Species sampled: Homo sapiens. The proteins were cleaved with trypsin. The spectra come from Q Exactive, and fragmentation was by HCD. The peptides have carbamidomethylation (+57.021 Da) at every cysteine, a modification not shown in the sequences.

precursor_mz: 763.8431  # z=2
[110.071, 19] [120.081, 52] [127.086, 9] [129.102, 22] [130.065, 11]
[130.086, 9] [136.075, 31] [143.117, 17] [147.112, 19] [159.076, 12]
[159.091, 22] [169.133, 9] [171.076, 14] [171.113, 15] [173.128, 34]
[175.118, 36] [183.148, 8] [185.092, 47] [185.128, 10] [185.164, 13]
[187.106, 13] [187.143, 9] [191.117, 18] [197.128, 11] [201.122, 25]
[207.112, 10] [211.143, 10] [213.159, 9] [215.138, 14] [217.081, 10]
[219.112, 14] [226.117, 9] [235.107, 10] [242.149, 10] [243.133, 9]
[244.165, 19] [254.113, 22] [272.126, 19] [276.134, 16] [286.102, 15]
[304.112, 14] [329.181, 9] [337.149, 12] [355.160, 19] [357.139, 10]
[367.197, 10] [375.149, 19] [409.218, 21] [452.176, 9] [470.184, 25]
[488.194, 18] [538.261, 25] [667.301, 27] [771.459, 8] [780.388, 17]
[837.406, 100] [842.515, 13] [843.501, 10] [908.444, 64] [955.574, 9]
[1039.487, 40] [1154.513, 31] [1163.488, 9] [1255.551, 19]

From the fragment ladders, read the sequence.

The precursor has m/z 763.8431 and charge 2+, which gives a neutral mass of 1525.672 Da.

The y series goes from the C-terminus, and its starting value is water plus a proton (19.018):
y1 175.118: +156.100 = R
y3 409.218: +234.100 = a gap that may be A + Y, or F + S, or H + P (this step gives no order)
y4 538.261: +129.043 = E
y5 667.301: +129.040 = E
y6 780.388: +113.087 = L/I
y7 837.406: +57.018 = G
y8 908.444: +71.038 = A
y9 1039.487: +131.043 = M
y10 1154.513: +115.026 = D
y11 1255.551: +101.038 = T
The whole peptide (MH+) lies 271.13 above the last y ion, matching a gap that may be D + R (this step gives no order)

b ions read from the N-terminal end; the starting point is a proton (1.007):
b2 185.092: +184.085 = a gap that may be P + S (this step gives no order)
b3 272.126: +87.034 = S
b5 488.194: +216.068 = a gap that may be D + T, or E + S (this step gives no order)

So far the sequence reads <184.085>STDMAGLEE<234.100>R, with masses in place of the unread parts. Mass does not tell L from I, so L stands for either.

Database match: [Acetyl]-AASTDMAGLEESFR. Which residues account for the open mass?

Gap 184.085 -> [Acetyl]-AA (184.085)
Gap 234.100 -> SF (234.100)
Calculated mass 1525.672 Da; observed 1525.672 Da.

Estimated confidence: almost certain
Fragment assignments:
- immonium F, 120.081
- internal-GL-CO, 143.117
- internal-AS, 159.076
- internal-GL, 171.113
- y1, 175.118
- b2, 185.092
- internal-SF-CO, 207.112
- internal-LE-CO, 215.138
- internal-TD, 217.081
- internal-SF, 235.107
- internal-AGL, 242.149
- internal-LE, 243.133
- b3-H2O, 254.113
- b3, 272.126
- internal-STD-H2O, 286.102
- internal-STD, 304.112
- b4-H2O, 355.160
- internal-ASTD, 375.149
- y3, 409.218
- b5-H2O, 470.184
- b5, 488.194
- y4, 538.261
- y5, 667.301
- y6, 780.388
- y7, 837.406
- y8, 908.444
- y9, 1039.487
- y10, 1154.513
- y11, 1255.551